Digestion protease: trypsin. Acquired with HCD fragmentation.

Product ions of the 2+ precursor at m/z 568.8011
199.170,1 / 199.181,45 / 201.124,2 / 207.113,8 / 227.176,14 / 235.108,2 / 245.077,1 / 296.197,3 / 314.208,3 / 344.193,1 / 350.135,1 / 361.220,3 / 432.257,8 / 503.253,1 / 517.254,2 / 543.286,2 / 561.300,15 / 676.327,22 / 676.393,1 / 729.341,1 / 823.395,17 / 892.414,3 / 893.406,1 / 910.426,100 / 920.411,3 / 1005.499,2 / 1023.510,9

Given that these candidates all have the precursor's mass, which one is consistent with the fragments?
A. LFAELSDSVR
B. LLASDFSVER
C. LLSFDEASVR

Final answer: C, LLSFDEASVR.

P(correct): 0.99
Peak identities: 910.426 (y8), 199.181 (a2), 676.327 (y6), 823.395 (y7), 561.300 (y5), 227.176 (b2), 1023.510 (y9), 432.257 (y4), 207.113 (int(SF-CO)), 892.414 (y8-H2O), 361.220 (y3), 314.208 (b3), 296.197 (b3-H2O), 235.108 (int(SF)), 1005.499 (y9-H2O), 543.286 (y5-H2O), 201.124 (int(LS)), 893.406 (y8-NH3), 245.077 (int(DE)), 344.193 (y3-NH3), 503.253 (y9-H2O++), 350.135 (int(SFD))